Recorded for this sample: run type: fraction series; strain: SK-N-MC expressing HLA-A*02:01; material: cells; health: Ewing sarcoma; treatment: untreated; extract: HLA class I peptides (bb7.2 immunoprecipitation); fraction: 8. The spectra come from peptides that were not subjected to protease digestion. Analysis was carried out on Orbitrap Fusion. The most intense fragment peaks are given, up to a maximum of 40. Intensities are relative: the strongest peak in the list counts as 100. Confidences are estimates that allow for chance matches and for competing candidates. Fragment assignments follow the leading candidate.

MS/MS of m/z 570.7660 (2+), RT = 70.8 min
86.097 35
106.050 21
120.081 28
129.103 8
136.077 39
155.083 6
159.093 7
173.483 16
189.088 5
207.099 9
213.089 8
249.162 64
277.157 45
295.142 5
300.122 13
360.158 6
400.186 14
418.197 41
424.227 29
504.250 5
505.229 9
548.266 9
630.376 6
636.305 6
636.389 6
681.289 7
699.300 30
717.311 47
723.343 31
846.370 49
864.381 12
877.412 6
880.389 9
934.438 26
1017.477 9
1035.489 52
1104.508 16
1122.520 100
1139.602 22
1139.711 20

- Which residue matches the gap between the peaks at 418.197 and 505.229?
  The peaks are 87.032 apart, matching serine (S) with residue mass 87.032.

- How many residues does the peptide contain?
  Number of residues: 11.

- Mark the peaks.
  {"86.097": "Imm-L/I", "106.050": "y1", "120.081": "Imm-F", "136.077": "Imm-Y", "155.083": "internal PG", "189.088": "y2-H2O", "207.099": "y2", "213.089": "internal PD", "249.162": "a2", "277.157": "b2", "300.122": "internal PDS", "360.158": "internal FPD", "400.186": "y5-H2O", "418.197": "y5", "424.227": "b3", "505.229": "y6", "636.305": "b5", "699.300": "y8-H2O", "717.311": "y8", "723.343": "b6", "846.370": "y9-H2O", "864.381": "y9", "877.412": "b8", "934.438": "b9", "1017.477": "b10-H2O", "1035.489": "b10"}

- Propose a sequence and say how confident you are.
  YIFPDSPGGTS (confidence 99%)